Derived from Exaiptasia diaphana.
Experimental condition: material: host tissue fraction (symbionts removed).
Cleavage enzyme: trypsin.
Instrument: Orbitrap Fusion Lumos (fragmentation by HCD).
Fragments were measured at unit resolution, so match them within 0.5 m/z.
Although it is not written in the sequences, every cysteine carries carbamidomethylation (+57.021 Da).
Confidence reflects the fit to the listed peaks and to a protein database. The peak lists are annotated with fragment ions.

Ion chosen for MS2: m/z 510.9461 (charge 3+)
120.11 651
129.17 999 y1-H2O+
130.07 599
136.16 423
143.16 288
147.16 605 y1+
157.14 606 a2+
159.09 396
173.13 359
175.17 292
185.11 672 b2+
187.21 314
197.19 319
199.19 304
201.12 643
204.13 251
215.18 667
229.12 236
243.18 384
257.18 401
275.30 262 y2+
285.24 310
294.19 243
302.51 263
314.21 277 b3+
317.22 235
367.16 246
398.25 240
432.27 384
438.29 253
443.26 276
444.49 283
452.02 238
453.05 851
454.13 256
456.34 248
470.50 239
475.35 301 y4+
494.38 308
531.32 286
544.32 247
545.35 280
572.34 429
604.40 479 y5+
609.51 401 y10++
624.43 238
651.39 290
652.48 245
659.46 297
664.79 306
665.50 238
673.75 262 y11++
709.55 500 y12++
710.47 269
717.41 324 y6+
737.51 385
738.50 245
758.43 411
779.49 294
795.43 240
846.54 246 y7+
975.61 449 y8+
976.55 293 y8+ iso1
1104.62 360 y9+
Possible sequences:
  IAELEEELETVKK	0.99
Mods: none | Monoisotopic mass: 1529.8189 Da | Explained intensity: 30% | Bonds covered: 11 of 12 | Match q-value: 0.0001 | Taxon: Exaiptasia diaphana | Neutral mass: 1529.816 Da